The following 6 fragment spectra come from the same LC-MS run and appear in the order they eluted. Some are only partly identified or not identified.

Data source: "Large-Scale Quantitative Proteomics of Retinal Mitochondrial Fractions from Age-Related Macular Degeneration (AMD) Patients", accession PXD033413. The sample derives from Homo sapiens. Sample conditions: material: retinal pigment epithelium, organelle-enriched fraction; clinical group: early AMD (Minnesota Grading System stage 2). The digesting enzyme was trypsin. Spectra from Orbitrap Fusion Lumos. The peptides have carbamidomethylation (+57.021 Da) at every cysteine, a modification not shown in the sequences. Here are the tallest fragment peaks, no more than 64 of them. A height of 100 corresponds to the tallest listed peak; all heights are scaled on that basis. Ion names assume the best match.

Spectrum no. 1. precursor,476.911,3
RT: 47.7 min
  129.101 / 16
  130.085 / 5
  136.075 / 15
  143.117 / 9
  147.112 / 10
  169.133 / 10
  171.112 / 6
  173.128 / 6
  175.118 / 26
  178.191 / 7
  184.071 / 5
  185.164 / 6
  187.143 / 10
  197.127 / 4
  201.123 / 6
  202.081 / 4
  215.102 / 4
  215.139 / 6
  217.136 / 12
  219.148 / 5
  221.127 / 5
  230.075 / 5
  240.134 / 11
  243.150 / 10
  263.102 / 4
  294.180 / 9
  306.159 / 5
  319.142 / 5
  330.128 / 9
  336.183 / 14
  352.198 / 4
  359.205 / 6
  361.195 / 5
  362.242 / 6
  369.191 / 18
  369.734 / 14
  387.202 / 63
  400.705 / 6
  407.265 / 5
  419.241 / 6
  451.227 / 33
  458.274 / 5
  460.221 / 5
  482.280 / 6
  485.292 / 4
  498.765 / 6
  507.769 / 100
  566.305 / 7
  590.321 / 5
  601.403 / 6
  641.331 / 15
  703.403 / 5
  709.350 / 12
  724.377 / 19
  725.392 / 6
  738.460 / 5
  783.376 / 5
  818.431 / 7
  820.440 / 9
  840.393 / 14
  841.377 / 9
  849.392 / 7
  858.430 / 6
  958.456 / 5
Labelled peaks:
y1+	175.118
y4+	485.292
y4++	243.150
y6++	336.183
y7++	400.705
y8++	451.227
y9++	507.769
y12++	641.331
y7-NH3+	783.376
y9-H2O++	498.765
Best match: FD[Dehydrated]GILTEGEGPRR, toss-up, 55%

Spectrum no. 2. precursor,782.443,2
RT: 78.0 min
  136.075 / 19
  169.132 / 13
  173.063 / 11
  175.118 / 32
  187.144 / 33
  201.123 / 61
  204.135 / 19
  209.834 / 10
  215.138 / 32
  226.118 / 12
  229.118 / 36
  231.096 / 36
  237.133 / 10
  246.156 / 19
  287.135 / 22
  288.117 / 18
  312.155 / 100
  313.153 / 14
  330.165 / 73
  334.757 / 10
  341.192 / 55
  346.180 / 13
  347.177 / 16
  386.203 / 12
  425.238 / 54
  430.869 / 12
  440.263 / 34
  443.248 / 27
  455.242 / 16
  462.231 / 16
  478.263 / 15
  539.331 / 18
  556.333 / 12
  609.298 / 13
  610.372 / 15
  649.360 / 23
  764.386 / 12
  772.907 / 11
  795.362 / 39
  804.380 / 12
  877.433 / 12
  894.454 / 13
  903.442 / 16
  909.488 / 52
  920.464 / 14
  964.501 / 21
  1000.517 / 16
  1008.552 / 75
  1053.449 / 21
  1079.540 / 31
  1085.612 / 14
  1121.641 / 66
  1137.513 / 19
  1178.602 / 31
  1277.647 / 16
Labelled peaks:
y2+	204.135
y3+	341.192
y4+	440.263
y5+	539.331
y6+	610.372
y9+	909.488
y9++	455.242
y10+	1008.552
y11+	1121.641
b2+	229.118
b3+	330.165
b4+	443.248
b5+	556.333
b3-H2O+	312.155
b4-H2O+	425.238
a2+	201.123
int. IT-CO	187.144
int. IT	215.138
int. VH	237.133
Best match: DITILVNNAAVVHGK, near certain, 99%
Share of listed intensity explained: 55%; Backbone bonds with an ion: 10 of 14; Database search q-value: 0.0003; Protein: Short-chain dehydrogenase/reductase 3 (DHRS3, O75911)

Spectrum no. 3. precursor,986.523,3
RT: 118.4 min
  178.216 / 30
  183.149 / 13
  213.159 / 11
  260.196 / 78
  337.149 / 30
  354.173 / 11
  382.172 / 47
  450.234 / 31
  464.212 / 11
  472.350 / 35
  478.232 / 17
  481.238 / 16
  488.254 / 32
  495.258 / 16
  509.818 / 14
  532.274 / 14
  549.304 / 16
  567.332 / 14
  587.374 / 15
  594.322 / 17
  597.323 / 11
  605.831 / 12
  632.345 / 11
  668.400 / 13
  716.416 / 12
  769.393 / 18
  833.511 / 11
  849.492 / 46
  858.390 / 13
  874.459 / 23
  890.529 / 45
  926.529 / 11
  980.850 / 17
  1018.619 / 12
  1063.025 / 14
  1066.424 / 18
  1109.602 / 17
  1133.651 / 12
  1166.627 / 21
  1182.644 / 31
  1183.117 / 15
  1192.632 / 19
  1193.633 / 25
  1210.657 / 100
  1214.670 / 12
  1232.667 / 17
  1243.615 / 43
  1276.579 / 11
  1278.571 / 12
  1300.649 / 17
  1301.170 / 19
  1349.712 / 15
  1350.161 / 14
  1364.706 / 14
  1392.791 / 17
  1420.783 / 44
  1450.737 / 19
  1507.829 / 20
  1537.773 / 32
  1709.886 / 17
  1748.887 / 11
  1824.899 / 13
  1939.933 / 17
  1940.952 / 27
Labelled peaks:
y2+	260.196
y4+	472.350
y5+	587.374
y7+	833.511
y8+	890.529
y9+	1018.619
y9++	509.818
y10+	1133.651
y10++	567.332
y13+	1450.737
y14+	1537.773
y14++	769.393
y16++	874.459
b4+	382.172
b5+	495.258
b6+	594.322
b8+	849.492
b10+	1109.602
b11+	1210.657
b11++	605.831
b13+	1420.783
b14+	1507.829
b16+	1709.886
b17+	1824.899
b18+	1939.933
b20++	1063.025
b23++	1243.615
b5-NH3+	478.232
b11-H2O+	1192.632
b11-NH3+	1193.633
b11-NH3++	597.323
a4+	354.173
a13+	1392.791
parent-NH3+++	980.850
int. LV	213.159
b18+ M+1	1940.952
Best match: ID[Dehydrated]GNLVVRPYTPISSDDDKGFVDLVIK, very likely, 85%
Share of listed intensity explained: 65%; Backbone bonds with an ion: 16 of 26; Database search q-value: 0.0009; Protein: NADH-cytochrome b5 reductase 3 (CYB5R3, P00387)

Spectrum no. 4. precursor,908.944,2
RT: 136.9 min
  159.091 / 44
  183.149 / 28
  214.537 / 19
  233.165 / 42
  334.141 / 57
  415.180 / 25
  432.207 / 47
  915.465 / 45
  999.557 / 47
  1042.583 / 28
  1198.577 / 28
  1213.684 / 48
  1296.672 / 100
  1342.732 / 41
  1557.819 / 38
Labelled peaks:
y3+	432.207
y8+	915.465
y12+	1296.672
b3+	334.141
y3-NH3+	415.180
imm. W	159.091
Best match: DAFWPNGILAEAVPCR with an M+1 precursor, very likely, 90%
Share of listed intensity explained: 50%; Backbone bonds with an ion: 4 of 15; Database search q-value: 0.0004; Protein: Sorting nexin-13 (SNX13, Q9Y5W8)

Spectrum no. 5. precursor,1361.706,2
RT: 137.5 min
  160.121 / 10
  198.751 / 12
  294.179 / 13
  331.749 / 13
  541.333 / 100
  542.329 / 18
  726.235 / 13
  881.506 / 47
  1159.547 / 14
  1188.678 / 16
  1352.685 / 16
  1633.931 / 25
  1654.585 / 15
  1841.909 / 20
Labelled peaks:
y5+	541.333
y9+	881.506
y12+	1188.678
y16+	1633.931
b10+	1159.547
parent-NH3++	1352.685
int. PPV	294.179
Best match: FPLDNDLCIAVQFGHLPATAPPVTK with an M+1 precursor, toss-up, 60%

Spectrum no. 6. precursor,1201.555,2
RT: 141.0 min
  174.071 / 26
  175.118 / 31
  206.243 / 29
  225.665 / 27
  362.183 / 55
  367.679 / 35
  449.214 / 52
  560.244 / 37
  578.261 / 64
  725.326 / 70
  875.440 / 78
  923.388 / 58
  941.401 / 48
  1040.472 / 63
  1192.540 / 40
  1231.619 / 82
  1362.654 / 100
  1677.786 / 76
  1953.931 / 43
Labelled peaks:
y1+	175.118
y7+	875.440
y10+	1231.619
y11+	1362.654
y14+	1677.786
y16+	1953.931
b3+	362.183
b4+	449.214
b5+	578.261
b6+	725.326
b8+	941.401
b9+	1040.472
b5-H2O+	560.244
b8-H2O+	923.388
parent-H2O++	1192.540
Best match: [Glu->pyro-Glu]-ELHSEFSEVMNEIWASDQIR, toss-up, 40%